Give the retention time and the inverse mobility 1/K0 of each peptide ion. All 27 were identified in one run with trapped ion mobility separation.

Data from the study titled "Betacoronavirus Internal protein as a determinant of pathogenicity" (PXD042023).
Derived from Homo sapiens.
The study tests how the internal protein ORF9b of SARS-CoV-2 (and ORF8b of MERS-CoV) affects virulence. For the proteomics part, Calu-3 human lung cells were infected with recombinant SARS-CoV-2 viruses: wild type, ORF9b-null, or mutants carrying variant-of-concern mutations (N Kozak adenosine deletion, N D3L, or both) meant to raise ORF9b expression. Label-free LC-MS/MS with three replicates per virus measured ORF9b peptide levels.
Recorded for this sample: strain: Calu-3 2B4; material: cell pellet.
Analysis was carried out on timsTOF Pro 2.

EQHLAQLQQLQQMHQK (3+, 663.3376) RT 25.1 min; 1/K0 = 0.922
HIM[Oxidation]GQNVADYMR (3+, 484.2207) RT 22.3 min; 1/K0 = 0.786
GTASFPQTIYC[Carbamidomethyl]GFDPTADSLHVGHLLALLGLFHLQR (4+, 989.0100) RT 56.5 min; 1/K0 = 1.163
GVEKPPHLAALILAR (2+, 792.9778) RT 35.0 min; 1/K0 = 1.087
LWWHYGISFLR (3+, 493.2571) RT 46.5 min; 1/K0 = 0.807
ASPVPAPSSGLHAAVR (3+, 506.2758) RT 23.6 min; 1/K0 = 0.854
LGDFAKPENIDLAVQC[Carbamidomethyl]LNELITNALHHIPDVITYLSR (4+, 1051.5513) RT 58.5 min; 1/K0 = 1.142
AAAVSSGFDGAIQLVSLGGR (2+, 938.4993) RT 47.1 min; 1/K0 = 1.131
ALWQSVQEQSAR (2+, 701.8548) RT 28.7 min; 1/K0 = 0.965
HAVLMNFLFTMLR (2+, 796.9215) RT 53.7 min; 1/K0 = 1.064
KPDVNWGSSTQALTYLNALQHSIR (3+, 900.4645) RT 46.2 min; 1/K0 = 1.127
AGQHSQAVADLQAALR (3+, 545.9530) RT 29.6 min; 1/K0 = 0.860
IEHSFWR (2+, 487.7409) RT 20.2 min; 1/K0 = 0.810
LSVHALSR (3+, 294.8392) RT 15.9 min; 1/K0 = 0.702
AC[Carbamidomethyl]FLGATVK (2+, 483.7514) RT 26.9 min; 1/K0 = 0.817
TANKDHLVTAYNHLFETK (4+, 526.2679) RT 27.8 min; 1/K0 = 0.846
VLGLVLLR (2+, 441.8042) RT 44.0 min; 1/K0 = 0.822
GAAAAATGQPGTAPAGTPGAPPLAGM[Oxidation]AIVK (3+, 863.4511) RT 36.1 min; 1/K0 = 1.110
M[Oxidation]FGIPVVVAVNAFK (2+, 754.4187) RT 50.5 min; 1/K0 = 1.037
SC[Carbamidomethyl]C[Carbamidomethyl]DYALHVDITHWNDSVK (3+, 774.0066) RT 38.3 min; 1/K0 = 0.974
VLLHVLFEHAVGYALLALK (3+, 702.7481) RT 54.4 min; 1/K0 = 0.942
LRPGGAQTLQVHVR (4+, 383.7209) RT 18.8 min; 1/K0 = 0.737
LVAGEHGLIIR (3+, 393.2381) RT 25.8 min; 1/K0 = 0.760
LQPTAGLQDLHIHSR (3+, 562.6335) RT 27.6 min; 1/K0 = 0.860
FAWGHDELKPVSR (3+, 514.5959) RT 26.5 min; 1/K0 = 0.803
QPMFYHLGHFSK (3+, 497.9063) RT 27.1 min; 1/K0 = 0.794
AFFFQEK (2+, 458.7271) RT 33.7 min; 1/K0 = 0.796